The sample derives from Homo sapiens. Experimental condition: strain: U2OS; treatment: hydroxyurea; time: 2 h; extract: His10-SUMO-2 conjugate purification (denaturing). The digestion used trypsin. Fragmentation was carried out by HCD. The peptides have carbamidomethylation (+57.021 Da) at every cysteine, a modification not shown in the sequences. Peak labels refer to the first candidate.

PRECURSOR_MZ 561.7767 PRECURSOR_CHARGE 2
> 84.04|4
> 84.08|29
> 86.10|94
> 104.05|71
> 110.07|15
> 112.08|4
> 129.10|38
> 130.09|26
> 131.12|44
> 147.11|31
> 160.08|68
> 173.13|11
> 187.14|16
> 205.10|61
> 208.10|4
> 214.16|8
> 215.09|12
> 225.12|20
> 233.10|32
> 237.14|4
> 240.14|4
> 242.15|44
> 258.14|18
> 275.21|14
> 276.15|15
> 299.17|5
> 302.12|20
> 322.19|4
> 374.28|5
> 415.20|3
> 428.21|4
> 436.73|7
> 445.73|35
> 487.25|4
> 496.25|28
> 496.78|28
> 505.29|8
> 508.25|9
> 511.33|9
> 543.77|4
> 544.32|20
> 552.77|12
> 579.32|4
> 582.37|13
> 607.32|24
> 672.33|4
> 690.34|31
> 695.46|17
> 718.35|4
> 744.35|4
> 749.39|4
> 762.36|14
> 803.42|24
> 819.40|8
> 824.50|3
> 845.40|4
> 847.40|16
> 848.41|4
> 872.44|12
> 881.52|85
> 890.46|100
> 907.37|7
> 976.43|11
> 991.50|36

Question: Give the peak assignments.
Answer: 890.46 [y(7)]; 86.10 [imm. L/I]; 104.05 [imm. M]; 205.10 [a(2)]; 129.10 [y(1)-H2O]; 991.50 [y(8)]; 445.73 [y(7)²⁺]; 233.10 [b(2)]; 690.34 [y(5)]; 147.11 [y(1)]; 84.08 [imm. K-NH3]; 496.25 [y(8)²⁺]; 130.09 [y(1)-NH3]; 803.42 [y(6)]; 302.12 [b(3)-H2O]; 258.14 [y(2)-H2O]; 847.40 [b(7)]; 276.15 [y(2)]; 215.09 [b(2)-H2O]; 872.44 [y(7)-H2O]; 552.77 [precursor-H2O²⁺]; 976.43 [b(8)]; 819.40 [a(7)]; 436.73 [y(7)-H2O²⁺]; 718.35 [b(6)]; 84.04 [imm. E-H2O]; 672.33 [y(5)-H2O]; 487.25 [y(8)-H2O²⁺]; 415.20 [b(4)-H2O]

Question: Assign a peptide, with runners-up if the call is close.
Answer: MTSIEREEK (prob. 99%)

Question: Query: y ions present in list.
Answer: y1, y2, y5, y6, y7 and y8.

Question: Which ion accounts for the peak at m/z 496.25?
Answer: m/z 496.25 corresponds to y(8)²⁺, i.e. the last 8 residues (TSIEREEK), charge 2+.

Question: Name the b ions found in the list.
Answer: b2, b6, b7 and b8.